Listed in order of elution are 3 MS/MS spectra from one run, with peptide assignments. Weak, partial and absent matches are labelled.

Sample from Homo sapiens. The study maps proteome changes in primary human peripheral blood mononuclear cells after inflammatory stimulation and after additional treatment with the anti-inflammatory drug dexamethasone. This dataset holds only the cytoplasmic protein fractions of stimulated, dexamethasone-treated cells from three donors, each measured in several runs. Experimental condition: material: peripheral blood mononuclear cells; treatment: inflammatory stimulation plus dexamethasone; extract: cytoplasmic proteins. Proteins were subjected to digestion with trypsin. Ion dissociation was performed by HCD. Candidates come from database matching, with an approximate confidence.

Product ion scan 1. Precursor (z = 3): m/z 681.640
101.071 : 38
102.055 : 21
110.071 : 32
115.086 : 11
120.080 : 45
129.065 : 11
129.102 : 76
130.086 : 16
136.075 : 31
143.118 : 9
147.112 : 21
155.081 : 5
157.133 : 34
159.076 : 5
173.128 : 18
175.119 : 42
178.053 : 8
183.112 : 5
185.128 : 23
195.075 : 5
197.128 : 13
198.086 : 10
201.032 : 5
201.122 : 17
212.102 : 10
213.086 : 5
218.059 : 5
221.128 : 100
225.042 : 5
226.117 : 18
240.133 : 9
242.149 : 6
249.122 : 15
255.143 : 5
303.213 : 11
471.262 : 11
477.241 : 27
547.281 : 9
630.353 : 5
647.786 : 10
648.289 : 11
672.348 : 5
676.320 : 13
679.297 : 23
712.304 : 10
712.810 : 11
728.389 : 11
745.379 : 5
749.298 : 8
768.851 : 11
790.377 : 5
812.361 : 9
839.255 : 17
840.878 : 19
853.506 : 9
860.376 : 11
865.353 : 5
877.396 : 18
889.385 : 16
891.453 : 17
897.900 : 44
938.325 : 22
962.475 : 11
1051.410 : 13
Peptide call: TFNGSIELC[Carbamidomethyl]RADSDSSQR
Estimated probability: 90%
Alternative assignments: -
Monoisotopic mass: 2041.9123 Da; Intensity explained: 42%; Protein's organism: Homo sapiens
Assignments: 221.128 = a2; 120.080 = imm(F); 897.900 = y16^2; 175.119 = y1; 101.071 = imm(Q); 477.241 = y4; 679.297 = y6; 102.055 = imm(E); 840.878 = y15^2; 889.385 = y16-NH3^2; 249.122 = b2; 712.810 = y12^2 M+1; 768.851 = y13^2; 648.289 = y11^2 M+1; 712.304 = y12^2; 647.786 = y11^2; 812.361 = y14^2; 865.353 = y8

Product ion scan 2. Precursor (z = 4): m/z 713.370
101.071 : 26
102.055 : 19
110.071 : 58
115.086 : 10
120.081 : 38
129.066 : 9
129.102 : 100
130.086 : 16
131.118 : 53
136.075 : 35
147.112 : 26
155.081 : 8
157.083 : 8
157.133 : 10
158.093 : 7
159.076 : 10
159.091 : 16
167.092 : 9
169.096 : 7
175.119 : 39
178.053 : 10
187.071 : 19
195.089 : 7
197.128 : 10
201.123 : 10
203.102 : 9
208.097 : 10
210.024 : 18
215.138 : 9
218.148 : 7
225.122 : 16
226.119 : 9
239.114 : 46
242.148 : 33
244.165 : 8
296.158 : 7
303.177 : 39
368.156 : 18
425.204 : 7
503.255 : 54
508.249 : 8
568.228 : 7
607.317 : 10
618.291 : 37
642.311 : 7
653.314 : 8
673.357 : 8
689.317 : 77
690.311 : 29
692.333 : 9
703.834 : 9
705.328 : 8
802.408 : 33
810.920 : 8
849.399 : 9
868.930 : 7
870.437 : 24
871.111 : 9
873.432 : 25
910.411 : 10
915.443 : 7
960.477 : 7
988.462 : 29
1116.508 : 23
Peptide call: LQGEIAHVKKQC[Carbamidomethyl]KN[Deamidated]VQDAIADAEQR
Estimated probability: 50%
Alternative assignments: LQGEIAHVKKQ[Deamidated]C[Carbamidomethyl]KNVQDAIADAEQR (confidence 25%); LQGEIAHVKKQC[Carbamidomethyl]KNVQDAIADAEQR with an M+1 precursor (confidence 10%); other (confidence 15%)
Protein's organism: Homo sapiens
Assignments (first sequence): 689.317 = y6; 110.071 = imm(H); 503.255 = y4; 303.177 = y2; 175.119 = y1; 618.291 = y5; 802.408 = y7; 242.148 = b2; 988.462 = y9; 101.071 = imm(Q); 873.432 = y8; 870.437 = y23^3; 1116.508 = y10; 187.071 = internal-GE; 102.055 = imm(E); 225.122 = b2-NH3; 208.097 = y3-NH3^2; 159.076 = internal-GE-CO; 158.093 = y1-NH3

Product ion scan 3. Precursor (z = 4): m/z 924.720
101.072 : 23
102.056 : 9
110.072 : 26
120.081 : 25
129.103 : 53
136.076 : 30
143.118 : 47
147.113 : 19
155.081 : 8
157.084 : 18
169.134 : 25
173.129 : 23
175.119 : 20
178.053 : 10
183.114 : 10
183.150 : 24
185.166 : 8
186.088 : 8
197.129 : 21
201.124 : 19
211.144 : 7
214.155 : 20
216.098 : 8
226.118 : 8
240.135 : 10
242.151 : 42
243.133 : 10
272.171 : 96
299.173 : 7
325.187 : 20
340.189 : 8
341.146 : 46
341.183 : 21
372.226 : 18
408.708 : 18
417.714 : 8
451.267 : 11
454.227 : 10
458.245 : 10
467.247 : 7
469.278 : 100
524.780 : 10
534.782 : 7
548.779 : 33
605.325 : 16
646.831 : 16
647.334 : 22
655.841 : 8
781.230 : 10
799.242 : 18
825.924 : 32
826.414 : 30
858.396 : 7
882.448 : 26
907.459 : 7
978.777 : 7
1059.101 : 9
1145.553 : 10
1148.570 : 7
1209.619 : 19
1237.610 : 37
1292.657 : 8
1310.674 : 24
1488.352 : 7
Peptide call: RPDQIHSVYITPGADLPVQ[Deamidated]GALEPLEEDGQPPGAK
Estimated probability: 50%
Alternative assignments: RPDQIHSVYITPGADLPVQGALEPLEEDGQPPGAK with an M+1 precursor (confidence 40%)
Protein's organism: Homo sapiens
Assignments (first sequence): 469.278 = y5; 129.103 = y1-H2O; 341.146 = internal-PDQ; 242.151 = internal-GAL; 1237.610 = y12; 548.779 = b9^2; 825.924 = b15^2; 136.076 = imm(Y); 882.448 = b16^2; 110.072 = imm(H); 1310.674 = b11; 101.072 = imm(Q); 647.334 = b11-NH3^2; 1209.619 = b10; 147.113 = y1; 201.124 = y2-NH3; 372.226 = y4; 408.708 = b7-H2O^2; 605.325 = b10^2; 646.831 = b11-H2O^2; 458.245 = b8-H2O^2; 454.227 = internal-PDQI; 102.056 = imm(E); 340.189 = internal-LEP; 655.841 = b11^2; 1292.657 = b11-H2O; 226.118 = internal-PGA; 417.714 = b7^2; 299.173 = y6^2; 467.247 = b8^2